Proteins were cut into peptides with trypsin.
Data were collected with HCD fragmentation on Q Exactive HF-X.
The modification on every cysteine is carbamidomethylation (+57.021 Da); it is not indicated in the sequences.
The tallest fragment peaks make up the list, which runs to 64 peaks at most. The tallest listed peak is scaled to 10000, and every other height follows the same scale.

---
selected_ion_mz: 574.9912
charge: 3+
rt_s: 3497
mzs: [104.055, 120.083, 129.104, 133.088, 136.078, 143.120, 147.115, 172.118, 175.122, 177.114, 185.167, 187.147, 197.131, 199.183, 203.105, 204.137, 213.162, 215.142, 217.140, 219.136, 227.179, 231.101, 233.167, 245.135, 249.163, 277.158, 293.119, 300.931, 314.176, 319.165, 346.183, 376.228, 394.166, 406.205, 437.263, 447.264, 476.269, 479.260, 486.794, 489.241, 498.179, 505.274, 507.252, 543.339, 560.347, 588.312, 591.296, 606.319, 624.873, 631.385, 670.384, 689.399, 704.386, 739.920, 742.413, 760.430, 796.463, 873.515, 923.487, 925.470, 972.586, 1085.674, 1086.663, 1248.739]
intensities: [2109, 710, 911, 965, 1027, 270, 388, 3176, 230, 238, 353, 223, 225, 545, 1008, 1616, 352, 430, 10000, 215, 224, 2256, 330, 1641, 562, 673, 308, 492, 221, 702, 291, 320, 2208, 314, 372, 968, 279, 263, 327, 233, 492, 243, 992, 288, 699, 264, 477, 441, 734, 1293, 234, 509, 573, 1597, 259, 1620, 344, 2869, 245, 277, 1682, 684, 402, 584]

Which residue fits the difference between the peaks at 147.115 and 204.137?
gap=57.022; residue=glycine (G); residue mass=57.021

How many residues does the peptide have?
Number of residues: 15.

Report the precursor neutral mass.
1721.952 Da, found by subtracting 1.00728 from the m/z and multiplying the difference by 3.

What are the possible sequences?
MITEYLVLEAIKDGK
Confidence: secure, 99%

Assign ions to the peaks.
147.115 [y1]; 204.137 [y2]; 319.165 [y3]; 447.264 [y4]; 560.347 [y5]; 631.385 [y6]; 760.430 [y7]; 873.515 [y8]; 437.263 [y8²⁺]; 972.586 [y9]; 486.794 [y9²⁺]; 1085.674 [y10]; 543.339 [y10²⁺]; 1248.739 [y11]; 624.873 [y11²⁺]; 689.399 [y12²⁺]; 739.920 [y13²⁺]; 796.463 [y14²⁺]; 245.135 [b2]; 346.183 [b3]; 129.104 [y1-H2O]; 742.413 [y7-H2O]; 217.140 [a2]; 185.167 [internal-LV-CO]; 187.147 [internal-IT-CO]; 197.131 [internal-IT-H2O]; 203.105 [internal-TE-CO]; 213.162 [internal-LV]; 215.142 [internal-IT]; 231.101 [internal-TE]; 249.163 [internal-YL-CO]; 277.158 [internal-YL]; 293.119 [internal-EY]; 314.176 [internal-LEA]; 376.228 [internal-YLV]; 394.166 [internal-TEY]; 406.205 [internal-EYL]; 505.274 [internal-EYLV]; 507.252 [internal-ITEY]; 104.055 [M immonium]; 136.078 [Y immonium]